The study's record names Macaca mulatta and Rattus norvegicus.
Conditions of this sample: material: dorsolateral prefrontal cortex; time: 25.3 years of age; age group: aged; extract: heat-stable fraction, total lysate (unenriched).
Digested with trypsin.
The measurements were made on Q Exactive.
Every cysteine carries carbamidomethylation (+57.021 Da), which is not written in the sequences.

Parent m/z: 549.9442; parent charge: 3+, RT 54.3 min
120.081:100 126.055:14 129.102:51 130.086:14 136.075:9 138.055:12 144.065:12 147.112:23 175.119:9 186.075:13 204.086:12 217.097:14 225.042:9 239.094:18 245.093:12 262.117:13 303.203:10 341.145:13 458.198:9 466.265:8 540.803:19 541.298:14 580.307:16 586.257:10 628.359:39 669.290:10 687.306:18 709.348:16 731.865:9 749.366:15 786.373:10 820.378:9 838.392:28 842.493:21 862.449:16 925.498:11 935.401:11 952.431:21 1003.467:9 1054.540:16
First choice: DRADQTVLTEDEKK
Confidence: 90%
Also possible: none
Elemental formula: C67H114N20O28
Error: -0.2 ppm
Share of listed intensity explained: 25%
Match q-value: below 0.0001
Order taken from the database: D1-D4, T9-K13
Identified fragments: 129.10 y1-H2O | 147.11 y1 | 687.31 b6 | 862.45 y7 | 749.37 y6 | 130.09 y1-NH3 | 586.26 b5 | 786.37 b7 | 669.29 b6-H2O | 458.20 b4
Likely also present: FNEENYGVK (2+, m/z 550.26): 262.12 b2 | 303.20 y3 | 466.27 y4 | 580.31 y5 | 709.35 y6 | 838.39 y7 | 952.43 y8